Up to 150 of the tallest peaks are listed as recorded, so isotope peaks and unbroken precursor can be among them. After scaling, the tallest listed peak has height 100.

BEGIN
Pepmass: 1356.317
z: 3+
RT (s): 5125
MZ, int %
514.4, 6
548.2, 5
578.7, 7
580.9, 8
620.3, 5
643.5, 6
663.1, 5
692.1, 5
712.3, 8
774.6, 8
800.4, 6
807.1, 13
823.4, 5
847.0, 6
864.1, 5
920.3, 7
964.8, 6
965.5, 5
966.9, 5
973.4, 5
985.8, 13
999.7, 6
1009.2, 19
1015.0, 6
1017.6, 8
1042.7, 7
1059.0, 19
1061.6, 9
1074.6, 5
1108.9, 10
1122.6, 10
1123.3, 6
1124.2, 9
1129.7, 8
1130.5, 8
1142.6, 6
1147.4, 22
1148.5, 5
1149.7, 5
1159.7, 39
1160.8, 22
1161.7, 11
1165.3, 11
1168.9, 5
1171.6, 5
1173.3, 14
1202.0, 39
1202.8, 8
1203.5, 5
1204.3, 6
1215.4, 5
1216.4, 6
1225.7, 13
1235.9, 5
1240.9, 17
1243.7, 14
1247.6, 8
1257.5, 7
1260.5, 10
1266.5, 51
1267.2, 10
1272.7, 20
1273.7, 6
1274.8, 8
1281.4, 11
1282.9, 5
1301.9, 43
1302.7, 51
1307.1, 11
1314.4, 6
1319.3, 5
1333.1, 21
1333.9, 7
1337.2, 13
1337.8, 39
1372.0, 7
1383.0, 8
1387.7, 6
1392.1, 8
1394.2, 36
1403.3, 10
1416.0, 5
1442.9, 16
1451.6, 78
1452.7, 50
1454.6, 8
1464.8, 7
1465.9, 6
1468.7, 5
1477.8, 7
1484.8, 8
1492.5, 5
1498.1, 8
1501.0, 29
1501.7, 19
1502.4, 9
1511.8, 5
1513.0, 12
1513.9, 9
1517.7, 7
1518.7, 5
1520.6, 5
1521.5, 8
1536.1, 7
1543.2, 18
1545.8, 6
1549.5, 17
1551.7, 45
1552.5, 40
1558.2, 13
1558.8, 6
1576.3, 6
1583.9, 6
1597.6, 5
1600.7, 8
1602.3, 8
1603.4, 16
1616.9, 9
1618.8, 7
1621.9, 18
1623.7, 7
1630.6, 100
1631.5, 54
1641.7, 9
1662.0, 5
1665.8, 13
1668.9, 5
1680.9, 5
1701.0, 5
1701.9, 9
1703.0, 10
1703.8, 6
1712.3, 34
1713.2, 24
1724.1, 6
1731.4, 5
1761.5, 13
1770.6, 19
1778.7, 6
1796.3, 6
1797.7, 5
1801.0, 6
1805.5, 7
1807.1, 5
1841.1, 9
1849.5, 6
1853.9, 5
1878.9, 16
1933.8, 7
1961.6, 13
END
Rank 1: no reliable match

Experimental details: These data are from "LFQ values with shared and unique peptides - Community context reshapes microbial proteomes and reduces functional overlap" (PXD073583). Conditions of this sample: medium: YCFA medium. The enzyme used for digestion was trypsin. The method of fragmentation was CID. The fragment scans are low resolution (about ±0.5 m/z).